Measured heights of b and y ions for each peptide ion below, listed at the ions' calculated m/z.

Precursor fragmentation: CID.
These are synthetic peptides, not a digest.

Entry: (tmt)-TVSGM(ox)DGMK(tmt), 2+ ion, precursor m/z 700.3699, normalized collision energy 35
331.218	9	b1
376.276	10	y1
430.286	9	b2
507.316	2	y2
517.318	12	b3
564.338	100	y3
574.340	4	b4
679.365	8	y4
721.375	3	b5
836.402	50	b6
883.422	6	y6
970.453	13	y7
1024.464	6	b8
1069.522	7	y8

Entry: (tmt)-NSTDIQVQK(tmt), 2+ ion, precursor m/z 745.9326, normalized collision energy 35
344.213	10	b1
376.276	20	y1
431.245	8	b2
504.334	29	y2
532.293	6	b3
574.330	1	y8++
603.403	23	y3
647.320	100	b4
731.461	23	y4
760.404	15	b5
844.545	80	y5
888.462	25	b6
959.572	14	y6
987.531	23	b7
1060.620	11	y7
1115.589	16	b8
1147.652	13	y8

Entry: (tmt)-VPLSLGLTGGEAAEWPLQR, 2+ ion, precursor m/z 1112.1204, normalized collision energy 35
329.239	21	b1
426.291	3	b2
513.314	27	y4
539.375	5	b3
607.302	7	y11++
626.407	10	b4
699.394	52	y5
714.367	1	y13++
739.492	11	b5
796.513	16	b6
799.420	1	y15++
828.436	11	y6
899.473	15	y7
909.597	13	b7
948.005	16	y18++
970.510	25	y8
1010.645	14	b8
1067.666	10	b9
1099.553	2	y9
1124.688	4	b10
1156.575	13	y10
1213.596	32	y11
1253.730	15	b11
1314.644	35	y12
1324.767	6	b12
1395.804	7	b13
1427.728	9	y13
1484.749	38	y14
1524.847	29	b14
1597.833	13	y15
1684.865	11	y16
1710.926	13	b15
1797.949	2	y17
1895.002	100	y18

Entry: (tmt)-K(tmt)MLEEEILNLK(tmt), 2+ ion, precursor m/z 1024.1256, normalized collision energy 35
376.276	48	y1
415.289	2	y5++
489.360	31	y2
544.332	2	y7++
545.323	7	b5++
587.428	57	b1
603.403	61	y3
609.844	43	b6++
665.395	1	y9++
666.386	22	b7++
716.487	47	y4
718.469	35	b2
722.928	25	b8++
730.915	1	y10++
779.949	69	b9++
829.571	51	y5
831.553	34	b3
836.491	21	b10++
958.613	34	y6
960.595	100	b4
1087.656	43	y7
1089.638	55	b5
1216.699	29	y8
1218.680	82	b6
1329.783	33	y9
1331.765	62	b7
1444.849	54	b8
1460.823	47	y10
1558.891	49	b9
1671.976	36	b10

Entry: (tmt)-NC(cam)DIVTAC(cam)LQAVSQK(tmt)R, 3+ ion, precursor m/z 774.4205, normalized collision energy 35
330.721	3	y3++
344.213	10	b1
423.772	2	y5++
459.290	7	y6++
504.244	5	b2
523.319	7	y7++
532.377	9	y2
579.861	10	y8++
619.271	76	b3
659.877	9	y9++
660.435	9	y3
695.395	19	y10++
732.355	38	b4
747.467	60	y4
795.453	19	y12++
831.423	38	b5
846.536	16	y5
851.995	100	y13++
909.509	12	y14++
917.573	22	y6
932.471	10	b6
989.524	28	y15++
1003.508	21	b7
1045.632	19	y7
1074.071	41	b15++
1158.716	5	y8
1163.539	12	b8
1276.623	7	b9
1318.746	7	y9
1389.783	7	y10
1475.718	2	b11
1490.831	5	y11
1574.787	2	b12

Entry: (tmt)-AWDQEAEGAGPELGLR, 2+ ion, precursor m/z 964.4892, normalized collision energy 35
602.314	6	b3
814.389	3	y15++
998.527	18	y10
1059.495	61	b7
1069.564	48	y11
1116.516	18	b8
1187.553	39	b9
1198.606	17	y12
1244.574	21	b10
1326.665	100	y13
1341.627	1	b11
1441.692	25	y14
1470.670	24	b12
1583.754	9	b13
1627.771	29	y15
1640.775	4	b14
1753.859	13	b15

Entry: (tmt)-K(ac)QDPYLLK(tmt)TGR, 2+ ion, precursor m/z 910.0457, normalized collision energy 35
400.276	9	b1
402.269	1	y5++
528.334	7	b2
588.869	21	y8++
643.361	83	b3
690.446	3	y4
743.955	2	b8++
794.479	1	b9++
803.530	3	y5
822.990	2	b10++
916.614	2	y6
1016.561	3	b6
1129.646	2	b7
1176.730	100	y8
1291.757	4	y9
1419.816	4	y10
1644.973	2	b10

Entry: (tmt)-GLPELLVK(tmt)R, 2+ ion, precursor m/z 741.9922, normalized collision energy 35
287.192	29	b1
372.768	32	y4++
400.276	49	b2
429.310	5	y5++
497.328	2	b3
532.377	5	y2
542.358	16	y7++
598.900	9	y8++
626.371	28	b4
631.445	7	y3
654.936	24	b8++
744.529	4	y4
852.539	8	b6
857.613	27	y5
951.608	8	b7
986.656	3	y6
1083.709	100	y7
1196.793	7	y8
1308.865	19	b8

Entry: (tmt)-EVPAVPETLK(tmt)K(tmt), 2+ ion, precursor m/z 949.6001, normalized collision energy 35
359.213	21	b1
376.276	7	y1
458.281	36	b2
555.334	2	b3
587.384	10	y6++
626.371	23	b4
636.918	2	y7++
672.437	1	y8++
720.963	21	y9++
725.440	42	b5
733.534	4	y2
761.966	8	b10++
770.497	16	y10++
822.492	1	b6
846.618	4	y3
1052.583	2	b8
1076.708	2	y5
1165.667	3	b9
1173.761	100	y6
1272.829	5	y7
1343.866	2	y8
1440.919	72	y9
1522.925	2	b10
1539.987	6	y10

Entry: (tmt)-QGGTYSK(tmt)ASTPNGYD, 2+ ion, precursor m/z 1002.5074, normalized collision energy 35
297.108	1	y2
354.130	9	y3
358.229	10	b1
415.250	14	b2
472.272	5	b3
565.225	23	y5
573.319	12	b4
590.840	24	b7++
626.359	22	b8++
634.820	3	y10++
666.273	9	y6
669.875	23	b9++
720.398	50	b10++
736.383	13	b5
753.305	6	y7
766.875	1	y12++
768.925	6	b11++
795.386	6	y13++
823.415	17	b6
824.342	19	y8
825.946	65	b12++
854.457	50	b13++
935.989	100	b14++
1180.673	17	b7
1181.600	17	y9
1251.710	17	b8
1268.632	10	y10
1338.742	13	b9
1431.695	3	y11
1439.789	28	b10
1589.765	1	y13
1646.786	13	y14

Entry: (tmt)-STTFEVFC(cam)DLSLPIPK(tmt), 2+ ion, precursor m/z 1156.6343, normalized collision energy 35
376.276	5	y1
418.250	1	b2
473.328	100	y2
519.298	3	b3
586.413	2	y3
666.366	5	b4
683.465	44	y4
759.434	1	y11++
795.409	27	b5
796.549	18	y5
883.581	12	y6
894.477	25	b6
996.665	27	y7
998.537	2	y15++
1041.545	13	b7
1111.692	7	y8
1201.576	5	b8
1271.723	5	y9
1316.603	31	b9
1418.792	10	y10
1429.687	12	b10
1516.719	12	b11
1517.860	21	y11
1629.803	25	b12
1646.902	1	y12
1726.856	2	b13
1793.971	1	y13
1839.940	22	b14
1895.019	1	y14

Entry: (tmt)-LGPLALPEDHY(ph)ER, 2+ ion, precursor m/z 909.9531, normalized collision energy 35
343.254	15	b1
400.276	11	b2
547.191	6	y3
569.732	1	y8++
605.250	4	y9++
610.413	19	b4
636.861	3	b10++
661.792	1	y10++
681.450	52	b5
684.250	100	y4
710.319	4	y11++
738.830	4	y12++
758.376	4	b11++
794.534	64	b6
799.277	17	y5
822.897	9	b12++
891.586	55	b7
928.320	8	y6
1020.629	20	b8
1025.372	64	y7
1135.656	76	b9
1138.456	19	y8
1209.494	9	y9
1272.715	5	b10
1322.578	2	y10
1419.630	8	y11
1476.652	15	y12
1515.745	2	b11
1644.787	9	b12

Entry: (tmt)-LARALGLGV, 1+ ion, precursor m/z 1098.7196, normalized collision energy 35
343.254	23	b1
414.291	36	b2
458.297	2	y5
529.334	4	y6
570.393	74	b3
641.430	25	b4
685.436	19	y7
754.514	26	b5
756.473	34	y8
811.535	66	b6
924.619	98	b7
981.641	100	b8